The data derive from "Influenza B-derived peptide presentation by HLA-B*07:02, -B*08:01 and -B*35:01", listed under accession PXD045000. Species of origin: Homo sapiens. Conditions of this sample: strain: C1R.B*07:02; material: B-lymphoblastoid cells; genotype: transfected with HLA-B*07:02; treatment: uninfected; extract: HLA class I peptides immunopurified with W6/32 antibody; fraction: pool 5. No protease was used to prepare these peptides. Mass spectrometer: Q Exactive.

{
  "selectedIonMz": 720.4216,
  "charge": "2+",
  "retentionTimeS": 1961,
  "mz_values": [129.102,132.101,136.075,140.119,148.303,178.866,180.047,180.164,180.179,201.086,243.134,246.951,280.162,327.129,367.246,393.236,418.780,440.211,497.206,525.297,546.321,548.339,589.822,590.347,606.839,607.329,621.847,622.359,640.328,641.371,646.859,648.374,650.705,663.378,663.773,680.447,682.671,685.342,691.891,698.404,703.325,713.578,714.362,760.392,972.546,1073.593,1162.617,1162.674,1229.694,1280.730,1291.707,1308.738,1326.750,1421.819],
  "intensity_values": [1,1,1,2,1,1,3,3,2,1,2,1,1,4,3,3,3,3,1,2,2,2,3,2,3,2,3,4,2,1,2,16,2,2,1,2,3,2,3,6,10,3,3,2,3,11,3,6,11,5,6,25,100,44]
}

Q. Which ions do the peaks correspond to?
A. 132.101 -> y1, 201.086 -> internal AE, 243.134 -> y2-H2O, 367.246 -> b3, 418.780 -> b7(2+), 546.321 -> b10-NH3(2+), 590.347 -> b11(2+), 606.839 -> y11-NH3(2+), 680.447 -> b6, 760.392 -> y7, 972.546 -> y9, 1073.593 -> y10, 1162.674 -> b11-NH3, 1229.694 -> y11, 1291.707 -> b12-NH3, 1308.738 -> b12, 1326.750 -> y12

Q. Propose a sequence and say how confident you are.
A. LPRTVIRGSQAEL
Confidence: firm, 99%
Other candidates: none close

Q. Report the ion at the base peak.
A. m/z: 1326.750 | Ion: y12 | Description: the last 12 residues (PRTVIRGSQAEL), charge 1+

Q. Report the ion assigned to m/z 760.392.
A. m/z 760.392 is assigned as y7, that is, the last 7 residues (RGSQAEL), charge 1+.

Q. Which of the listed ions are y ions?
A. y1, y7, y9, y10, y11 and y12.